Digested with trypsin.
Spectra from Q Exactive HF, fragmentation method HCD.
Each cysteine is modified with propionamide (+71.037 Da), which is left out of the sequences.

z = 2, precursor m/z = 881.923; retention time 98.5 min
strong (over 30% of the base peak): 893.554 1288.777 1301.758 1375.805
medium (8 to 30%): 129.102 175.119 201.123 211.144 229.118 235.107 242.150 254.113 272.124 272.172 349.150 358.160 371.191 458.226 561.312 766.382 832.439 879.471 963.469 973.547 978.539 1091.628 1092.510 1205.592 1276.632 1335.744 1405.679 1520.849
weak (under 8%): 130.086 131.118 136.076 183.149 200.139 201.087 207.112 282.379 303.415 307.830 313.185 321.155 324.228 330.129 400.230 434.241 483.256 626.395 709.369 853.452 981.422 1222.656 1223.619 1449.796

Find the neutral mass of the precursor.
(m/z − 1.00728) × 2 = 1761.831 Da.

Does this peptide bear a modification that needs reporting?
No, none to report.

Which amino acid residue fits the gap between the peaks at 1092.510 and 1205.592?
Measured gap 113.082 versus residue mass 113.084: a match to leucine or isoleucine (L/I).

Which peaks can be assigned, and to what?
ion	m/z
y1	175.119
y4	561.312
y8	963.469
y9	1092.510
y10	1205.592
y11	1276.632
y12	1405.679
b2	229.118
b3	358.160
a2	201.123
internal-GVD	272.124
internal-EEA	330.129

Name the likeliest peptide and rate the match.
DLEEALEMGVDWSLR
P(correct): 0.99